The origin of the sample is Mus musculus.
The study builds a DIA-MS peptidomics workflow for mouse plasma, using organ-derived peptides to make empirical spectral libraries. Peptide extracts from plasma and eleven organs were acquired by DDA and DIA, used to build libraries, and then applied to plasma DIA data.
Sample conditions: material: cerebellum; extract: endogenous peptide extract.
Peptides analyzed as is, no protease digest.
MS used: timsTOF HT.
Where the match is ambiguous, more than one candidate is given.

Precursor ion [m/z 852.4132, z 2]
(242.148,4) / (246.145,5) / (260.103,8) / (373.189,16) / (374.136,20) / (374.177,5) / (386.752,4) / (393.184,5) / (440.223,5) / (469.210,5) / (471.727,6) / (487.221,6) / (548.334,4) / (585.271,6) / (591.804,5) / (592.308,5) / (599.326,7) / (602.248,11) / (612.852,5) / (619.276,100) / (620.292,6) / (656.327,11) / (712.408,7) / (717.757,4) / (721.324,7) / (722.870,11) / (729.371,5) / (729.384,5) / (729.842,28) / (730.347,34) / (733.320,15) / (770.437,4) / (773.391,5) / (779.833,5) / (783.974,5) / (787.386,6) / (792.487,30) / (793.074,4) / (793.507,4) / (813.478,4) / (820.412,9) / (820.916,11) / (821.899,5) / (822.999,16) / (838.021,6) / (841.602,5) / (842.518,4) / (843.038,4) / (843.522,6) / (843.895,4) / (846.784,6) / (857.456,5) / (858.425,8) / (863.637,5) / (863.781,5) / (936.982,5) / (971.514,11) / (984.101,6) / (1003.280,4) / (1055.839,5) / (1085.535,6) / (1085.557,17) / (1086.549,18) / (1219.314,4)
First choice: MQLKPMEINPEM(ox)LN
Certainty: 99%
Close rivals: nothing close
Mods: oxidation on M12; Elemental formula: C72H122N18O23S3; Calculated monoisotopic mass: 1702.8092 Da; Explained intensity: 61%; Cleavages seen: 9 of 13; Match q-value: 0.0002; Residues the ladder does not order: M1-Q2, K4-M6, L13-N14
Ion assignments: internal QL = 242.148, y2 = 246.145, b2 = 260.103, b3 = 373.189, internal PEM(ox) = 374.136, internal MEI = 374.177, y3 = 393.184, internal PEM(ox)L = 487.221, internal PMEIN = 585.271, b10(2+) = 591.804, b10(2+) iso1 = 592.308, y5-NH3 = 602.248, y5 = 619.276, b11(2+) = 656.327, b12-NH3(2+) = 721.324, y12(2+) = 722.870, b6 = 729.384, b12(2+) = 729.842, b12(2+) iso1 = 730.347, y6 = 733.320, precursor-CH4SO(2+) = 820.412, precursor-CH4SO(2+) iso1 = 820.916, precursor-NH3(2+) = 843.895, b7 = 858.425, b8 = 971.514, b9 = 1085.557